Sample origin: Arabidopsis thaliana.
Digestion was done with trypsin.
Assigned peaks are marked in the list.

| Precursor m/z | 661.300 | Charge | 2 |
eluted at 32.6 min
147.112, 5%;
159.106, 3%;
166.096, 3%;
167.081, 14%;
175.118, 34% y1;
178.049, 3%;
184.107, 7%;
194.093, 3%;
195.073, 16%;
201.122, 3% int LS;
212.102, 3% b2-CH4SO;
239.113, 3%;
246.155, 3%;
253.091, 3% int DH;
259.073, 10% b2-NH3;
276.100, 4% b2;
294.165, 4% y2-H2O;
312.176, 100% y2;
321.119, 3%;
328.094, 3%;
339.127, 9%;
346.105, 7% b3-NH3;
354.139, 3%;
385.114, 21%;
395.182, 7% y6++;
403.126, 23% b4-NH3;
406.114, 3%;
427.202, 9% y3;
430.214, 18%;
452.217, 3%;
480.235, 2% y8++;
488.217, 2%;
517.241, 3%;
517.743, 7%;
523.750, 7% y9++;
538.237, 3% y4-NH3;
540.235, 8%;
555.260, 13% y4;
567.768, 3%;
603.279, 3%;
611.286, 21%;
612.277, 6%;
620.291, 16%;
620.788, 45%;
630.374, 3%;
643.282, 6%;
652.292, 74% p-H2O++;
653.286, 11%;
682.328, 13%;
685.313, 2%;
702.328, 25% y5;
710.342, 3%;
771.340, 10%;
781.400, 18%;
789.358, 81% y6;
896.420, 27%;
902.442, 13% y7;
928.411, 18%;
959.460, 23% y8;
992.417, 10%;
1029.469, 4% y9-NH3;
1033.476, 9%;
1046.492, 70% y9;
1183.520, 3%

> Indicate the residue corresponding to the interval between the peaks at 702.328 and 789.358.
It works out to 87.030, which fits serine (S) (residue mass 87.032).

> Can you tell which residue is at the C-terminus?
R (arginine).

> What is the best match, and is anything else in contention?
QM[Oxidation]SGLSFQDHR
Probability: 0.99
Not ruled out: none